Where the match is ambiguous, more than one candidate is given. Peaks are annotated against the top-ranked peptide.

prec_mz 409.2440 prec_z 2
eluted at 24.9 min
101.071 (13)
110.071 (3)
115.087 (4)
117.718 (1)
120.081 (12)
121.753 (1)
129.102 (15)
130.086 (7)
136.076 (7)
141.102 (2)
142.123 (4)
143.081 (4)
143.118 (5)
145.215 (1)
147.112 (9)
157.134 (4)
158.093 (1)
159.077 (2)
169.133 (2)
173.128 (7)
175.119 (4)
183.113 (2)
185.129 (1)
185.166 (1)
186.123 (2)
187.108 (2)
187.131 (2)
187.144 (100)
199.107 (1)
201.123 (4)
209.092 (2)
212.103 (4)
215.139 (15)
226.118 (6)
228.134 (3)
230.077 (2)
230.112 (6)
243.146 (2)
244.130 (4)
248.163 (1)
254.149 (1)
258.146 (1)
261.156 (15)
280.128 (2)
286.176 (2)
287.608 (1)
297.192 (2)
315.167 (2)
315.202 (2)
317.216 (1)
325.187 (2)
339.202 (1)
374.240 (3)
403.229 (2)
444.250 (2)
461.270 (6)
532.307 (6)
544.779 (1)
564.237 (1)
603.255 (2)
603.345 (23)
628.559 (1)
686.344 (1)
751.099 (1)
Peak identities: 115.087 (AA-CO internal); 129.102 (y1-H2O+); 130.086 (y1-NH3+); 143.081 (AA internal); 147.112 (y1+); 157.134 (LA-CO internal); 159.077 (AS internal); 173.128 (SL-CO internal); 183.113 (SL-H2O internal); 185.129 (LA internal); 187.144 (a2+); 201.123 (SL internal); 212.103 (AAS-H2O internal); 215.139 (b2+); 228.134 (LN internal); 230.112 (AAS internal); 243.146 (y2-H2O+); 244.130 (y2-NH3+); 258.146 (y5-NH3++); 261.156 (y2+); 286.176 (b3+); 315.167 (SLN internal); 339.202 (b4-H2O+); 374.240 (y3+); 444.250 (b5+); 461.270 (y4+); 532.307 (y5+); 603.345 (y6+)
Sequence: TLAASLNK [secure]
Molecular formula: C35H64N10O12 | Precursor error: +3.6 ppm | Intensity explained: 72% | Bonds covered: 6 of 7 | Precursor neutral mass: 816.473 Da

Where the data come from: Proteolytic enzyme: trypsin. Acquisition: HCD on Q Exactive.